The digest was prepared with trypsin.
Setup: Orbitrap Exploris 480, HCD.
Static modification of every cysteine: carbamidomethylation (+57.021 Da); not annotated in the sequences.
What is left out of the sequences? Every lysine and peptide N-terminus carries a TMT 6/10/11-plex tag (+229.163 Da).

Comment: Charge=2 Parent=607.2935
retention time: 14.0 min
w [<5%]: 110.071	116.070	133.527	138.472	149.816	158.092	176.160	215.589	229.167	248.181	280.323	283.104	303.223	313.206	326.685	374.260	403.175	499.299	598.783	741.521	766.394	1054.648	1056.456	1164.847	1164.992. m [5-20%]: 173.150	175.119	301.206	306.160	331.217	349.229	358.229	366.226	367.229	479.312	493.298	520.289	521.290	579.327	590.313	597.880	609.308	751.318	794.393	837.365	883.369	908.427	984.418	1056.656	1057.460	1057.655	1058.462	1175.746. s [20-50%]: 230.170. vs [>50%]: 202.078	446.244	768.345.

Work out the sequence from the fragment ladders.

The precursor's neutral mass is 1212.572 Da, given m/z 607.2935 and charge 2+.

The y series is read from the C-terminus and starts from water plus a proton (19.018):
y1 175.119: +156.101 = R
y2 306.160: +131.041 = M
y? 768.345: +462.185 = an unread stretch
y? 883.369: +115.024 = a gap consistent with D
Mass difference, last y ion to MH+: 330.21 = T with the terminal +229.16

Take a proton (1.007) as the start and read the b series from the N-terminus:
b1 331.217: +330.210 = T with the terminal +229.16
b2 446.244: +115.027 = a gap consistent with D
b3 609.308: +163.064 = Y
b5 794.393: +185.085 = a gap that could be A + N, or G + Q
b6 908.427: +114.034 = N
The gap from the last b ion to the whole peptide (MH+, less water) is 287.14, which corresponds to a gap that could be M + R, or T + W

Putting the steps together: T(115.027 Da)Y(185.085 Da)NMR. This is not a full sequence.

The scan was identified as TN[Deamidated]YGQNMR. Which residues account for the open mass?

Gap 115.027 -> N[Deamidated] (115.027)
Gap 185.085 -> GQ (185.080)
Calculated mass 1212.576 Da; observed 1212.572 Da.

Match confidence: 0.99
Assigned peaks:
768.345 → y6
446.244 → b2
230.170 → tag ion
883.369 → y7
175.119 → y1
908.427 → b6
609.308 → b3
331.217 → b1
794.393 → b5
306.160 → y2
751.318 → y6-NH3
303.223 → a1
766.394 → a5
403.175 → y3-NH3
158.092 → y1-NH3
598.783 → precursor-NH3++